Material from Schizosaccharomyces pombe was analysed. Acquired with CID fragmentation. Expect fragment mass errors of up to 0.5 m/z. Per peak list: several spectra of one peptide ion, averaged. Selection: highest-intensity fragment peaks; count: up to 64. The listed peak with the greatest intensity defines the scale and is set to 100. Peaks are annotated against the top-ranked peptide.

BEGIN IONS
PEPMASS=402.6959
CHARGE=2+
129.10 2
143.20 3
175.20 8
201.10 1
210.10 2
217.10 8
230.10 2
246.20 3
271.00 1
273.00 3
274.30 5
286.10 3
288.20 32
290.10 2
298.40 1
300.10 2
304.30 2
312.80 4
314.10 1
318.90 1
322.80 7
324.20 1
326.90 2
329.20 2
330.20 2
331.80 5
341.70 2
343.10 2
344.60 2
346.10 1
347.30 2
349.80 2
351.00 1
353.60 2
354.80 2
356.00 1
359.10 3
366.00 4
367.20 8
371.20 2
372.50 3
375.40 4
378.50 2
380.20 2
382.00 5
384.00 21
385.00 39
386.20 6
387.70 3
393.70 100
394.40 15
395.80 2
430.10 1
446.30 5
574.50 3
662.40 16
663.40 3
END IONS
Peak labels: 175.20 -> y1 +R; 375.40 -> y3 +AE; 446.30 -> y4 +A; 288.20 -> y5 2+ +E; 662.40 -> y6 +S; 143.20 -> b2 +AA; 393.70 -> prec-H2O 2+; 663.40 -> y6 isotope
Peptide call: AASEAAER, near certain, 99%
Formula: C31H53N11O14
Calculated mass: 803.3773 Da
Explained intensity: 46%
Taxon: Schizosaccharomyces pombe
Order not shown by the fragments: A6-E7